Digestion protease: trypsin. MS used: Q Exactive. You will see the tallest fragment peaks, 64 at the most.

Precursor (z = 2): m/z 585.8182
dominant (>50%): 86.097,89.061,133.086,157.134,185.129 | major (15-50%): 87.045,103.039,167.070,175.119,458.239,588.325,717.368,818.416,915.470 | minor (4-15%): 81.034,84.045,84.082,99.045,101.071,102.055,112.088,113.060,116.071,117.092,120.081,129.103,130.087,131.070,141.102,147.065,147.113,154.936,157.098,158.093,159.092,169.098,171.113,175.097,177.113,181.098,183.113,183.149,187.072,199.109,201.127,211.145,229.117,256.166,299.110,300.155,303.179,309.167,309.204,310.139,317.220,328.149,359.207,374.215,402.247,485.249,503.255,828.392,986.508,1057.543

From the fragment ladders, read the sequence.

Precursor m/z 585.8182, charge 2+, neutral mass 1169.622 Da.

y series | from C-terminus | start H2O + H+ (19.018):
y1 175.119: +156.101 = R
y3 402.247: +227.128 = a gap that fits A + R, or L/I + N, or Q + V (order open)
y4 588.325: +186.078 = W
y5 717.368: +129.043 = E
y6 818.416: +101.048 = T
y7 915.470: +97.054 = P
y8 986.508: +71.038 = A
y9 1057.543: +71.035 = A
What remains between the final y ion and the whole peptide (MH+)? 113.09 = L/I

Take a proton (1.007) as the start and read the b series from the N-terminus:
b2 185.129: +184.122 = a gap that fits A + L/I (order open)
b3 256.166: +71.037 = A

Putting the steps together: LAAPTEW{227.128}R. This is not a full sequence. Each L may be isoleucine.

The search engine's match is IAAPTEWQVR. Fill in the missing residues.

227.128 Da is QV, whose residues add up to 227.127.
Calculated mass 1169.619 Da; observed 1169.622 Da.

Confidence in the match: very strong
Peak annotations: 84.045 immonium E-H2O, 86.097 immonium L/I, 101.071 immonium Q, 102.055 immonium E, 112.088 immonium R-NH3, 141.102 internal AP-CO, 157.134 a2, 158.093 y1-NH3, 159.092 immonium W, 169.098 internal AP, 171.113 internal PT-CO, 175.119 y1, 181.098 internal PT-H2O, 185.129 b2, 199.109 internal PT, 256.166 b3, 310.139 internal PTE-H2O, 328.149 internal PTE, 402.247 y3, 458.239 y7^2, 485.249 y8-NH3^2, 588.325 y4, 717.368 y5, 818.416 y6, 915.470 y7, 986.508 y8, 1057.543 y9